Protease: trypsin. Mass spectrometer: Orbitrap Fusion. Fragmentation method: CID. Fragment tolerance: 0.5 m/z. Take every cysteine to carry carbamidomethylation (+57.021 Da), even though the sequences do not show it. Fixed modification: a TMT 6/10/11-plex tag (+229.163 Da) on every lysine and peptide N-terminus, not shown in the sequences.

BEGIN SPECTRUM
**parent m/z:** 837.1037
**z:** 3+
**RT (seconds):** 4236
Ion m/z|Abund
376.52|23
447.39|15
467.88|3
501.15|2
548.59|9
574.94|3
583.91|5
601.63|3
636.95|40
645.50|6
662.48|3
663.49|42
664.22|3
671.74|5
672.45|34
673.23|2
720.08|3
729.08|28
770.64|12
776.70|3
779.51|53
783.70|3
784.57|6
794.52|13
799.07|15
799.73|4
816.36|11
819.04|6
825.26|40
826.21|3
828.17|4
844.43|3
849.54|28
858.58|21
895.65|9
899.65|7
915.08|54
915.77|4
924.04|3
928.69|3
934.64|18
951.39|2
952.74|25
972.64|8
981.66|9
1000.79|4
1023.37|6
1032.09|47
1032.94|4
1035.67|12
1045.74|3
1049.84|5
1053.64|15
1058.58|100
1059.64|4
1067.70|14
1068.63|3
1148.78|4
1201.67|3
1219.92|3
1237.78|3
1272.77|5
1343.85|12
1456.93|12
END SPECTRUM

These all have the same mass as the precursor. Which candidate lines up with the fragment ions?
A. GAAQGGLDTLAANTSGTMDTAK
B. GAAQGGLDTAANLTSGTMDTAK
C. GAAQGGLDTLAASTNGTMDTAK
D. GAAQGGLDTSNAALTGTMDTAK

Choose D, GAAQGGLDTSNAALTGTMDTAK. b and y ions matched: 11 for A, 12 for B, 12 for C and 18 for D.

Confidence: secure
Fragment matches: {"1058.58": "b21-H2O++", "915.08": "b18-H2O++", "779.51": "b15++", "1032.09": "b20++", "663.49": "y4", "636.95": "b12++", "672.45": "b13++", "729.08": "b14++", "849.54": "b17-H2O++", "952.74": "y7", "376.52": "y1", "858.58": "b17++", "934.64": "y7-H2O", "447.39": "y2", "799.07": "b16-H2O++", "1053.64": "y8", "1067.70": "b21++ or y20-H2O++", "794.52": "y5", "770.64": "b15-H2O++", "1343.85": "b13", "1035.67": "y8-H2O", "1456.93": "b14", "895.65": "y6", "548.59": "y3", "981.66": "b19++", "899.65": "b8", "645.50": "y4-H2O", "784.57": "b7", "1272.77": "b12", "1148.78": "y9-H2O", "1000.79": "b9", "776.70": "y5-H2O", "1201.67": "b11", "924.04": "b18++", "720.08": "b14-H2O++", "601.63": "b11++", "1219.92": "y10-H2O", "1237.78": "y10"}